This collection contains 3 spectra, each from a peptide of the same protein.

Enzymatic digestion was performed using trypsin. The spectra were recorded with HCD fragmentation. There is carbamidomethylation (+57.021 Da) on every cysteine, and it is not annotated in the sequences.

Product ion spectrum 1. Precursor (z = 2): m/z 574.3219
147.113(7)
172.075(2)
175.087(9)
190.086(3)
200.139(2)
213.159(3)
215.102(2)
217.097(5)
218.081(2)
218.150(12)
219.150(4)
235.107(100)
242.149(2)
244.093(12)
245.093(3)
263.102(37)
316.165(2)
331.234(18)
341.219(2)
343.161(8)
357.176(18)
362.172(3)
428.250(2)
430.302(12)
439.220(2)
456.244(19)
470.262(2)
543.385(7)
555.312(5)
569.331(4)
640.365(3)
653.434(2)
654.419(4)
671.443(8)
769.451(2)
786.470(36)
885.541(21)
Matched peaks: 147.11 (y1 +K), 218.15 (y2 +A), 331.23 (y3 +L), 430.30 (y4 +V), 543.39 (y5 +L), 671.44 (y6 +Q), 786.47 (y7 +D), 885.54 (y8 +V), 263.10 (b2 +DF), 362.17 (b3 +V), 200.14 (y2-H2O), 654.42 (y6-NH3), 769.45 (y7-NH3), 245.09 (b2-H2O), 235.11 (a2), 213.16 (LV internal), 215.10 (VD internal), 242.15 (QL internal), 244.09 (DQ internal), 341.22 (QLV internal), 343.16 (VDQ internal), 357.18 (DQL internal), 456.24 (VDQL internal)
Peptide candidates:
  DFVDQLVLAK, 0.99

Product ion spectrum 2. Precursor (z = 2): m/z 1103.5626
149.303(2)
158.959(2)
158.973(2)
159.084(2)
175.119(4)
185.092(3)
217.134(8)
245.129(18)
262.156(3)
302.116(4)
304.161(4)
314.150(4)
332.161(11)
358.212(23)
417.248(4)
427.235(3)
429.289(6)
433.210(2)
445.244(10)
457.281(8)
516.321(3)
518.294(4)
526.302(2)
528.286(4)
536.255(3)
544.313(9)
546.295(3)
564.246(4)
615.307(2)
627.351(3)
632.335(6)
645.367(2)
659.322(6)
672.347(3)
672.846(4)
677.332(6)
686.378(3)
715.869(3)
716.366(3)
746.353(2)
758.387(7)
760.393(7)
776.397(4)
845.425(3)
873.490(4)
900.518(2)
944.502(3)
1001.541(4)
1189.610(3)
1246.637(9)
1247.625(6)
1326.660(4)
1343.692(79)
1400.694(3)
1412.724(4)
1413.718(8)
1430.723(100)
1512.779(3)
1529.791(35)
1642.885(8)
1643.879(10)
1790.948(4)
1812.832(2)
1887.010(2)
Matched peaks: 175.12 (y1 +R), 304.16 (y2 +E), 417.25 (y3 +I), 518.29 (y4 +T), 632.34 (y5 +N), 760.39 (y6 +Q), 873.49 (y7 +I), 1001.54 (y8 +Q), 1189.61 (y10 +ST), 1246.64 (y11 +G), 1343.69 (y12 +P), 672.35 (y12++), 1430.72 (y13 +S), 715.87 (y13++), 1529.79 (y14 +V), 1642.89 (y15 +L), 1887.01 (y17 +PF), 564.25 (b5), 677.33 (b6 +L), 776.40 (b7 +V), 615.31 (y5-NH3), 1326.66 (y12-NH3), 1412.72 (y13-H2O), 1413.72 (y13-NH3), 1512.78 (y14-NH3), 302.12 (b3-H2O), 659.32 (b6-H2O), 758.39 (b7-H2O), 845.43 (b8-H2O), 536.26 (a5), 185.09 (SP internal), 217.13 (PF-CO internal), 245.13 (PF internal), 314.15 (SPF-H2O internal), 332.16 (SPF internal), 358.21 (PFL internal), 433.21 (TSPF internal), 445.24 (SPFL internal), 457.28 (PFLV internal), 544.31 (PFLVS internal), 672.85 (y12++ isotope), 716.37 (y13++ isotope), 1643.88 (y15 isotope)
Peptide candidates:
  MTSPFLVSPGSTQIQNTIER, 0.99

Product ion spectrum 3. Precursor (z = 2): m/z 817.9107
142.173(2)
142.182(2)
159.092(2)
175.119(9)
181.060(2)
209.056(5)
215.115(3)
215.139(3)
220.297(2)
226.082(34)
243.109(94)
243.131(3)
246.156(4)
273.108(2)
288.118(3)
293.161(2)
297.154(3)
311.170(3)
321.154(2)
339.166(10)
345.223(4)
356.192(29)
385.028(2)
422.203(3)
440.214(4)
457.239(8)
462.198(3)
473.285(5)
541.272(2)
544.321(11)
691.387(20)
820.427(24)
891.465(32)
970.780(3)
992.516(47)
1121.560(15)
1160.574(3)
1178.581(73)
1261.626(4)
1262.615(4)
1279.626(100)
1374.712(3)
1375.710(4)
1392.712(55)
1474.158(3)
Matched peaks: 175.12 (y1 +R), 246.16 (y2 +A), 345.22 (y3 +V), 473.29 (y4 +Q), 544.32 (y5 +A), 691.39 (y6 +F), 820.43 (y7 +E), 891.47 (y8 +A), 992.52 (y9 +T), 1121.56 (y10 +E), 1178.58 (y11 +G), 1279.63 (y12 +T), 1392.71 (y13 +L), 243.11 (b2 +NQ), 356.19 (b3 +L), 457.24 (b4 +T), 1160.57 (y11-H2O), 1261.63 (y12-H2O), 1374.71 (y13-H2O), 226.08 (b2-NH3), 339.17 (b3-NH3), 440.21 (b4-NH3), 215.12 (a2), 215.14 (LT internal), 288.12 (TGE internal), 1375.71 (y13-H2O isotope)
Peptide candidates:
  NQLTGETAEFAQVAR, 0.99

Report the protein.
Aconitate hydratase A (B9G79_05435, A0A1Z3N6I1, Bdellovibrio bacteriovorus).

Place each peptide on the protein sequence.
MTSPFLVSPGSTQIQNTIER (387-406), DFVDQLVLAK (552-561), NQLTGETAEFAQVAR (608-622).

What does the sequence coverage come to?
Of the 752 residues in the protein, the peptides cover 45, or 6%.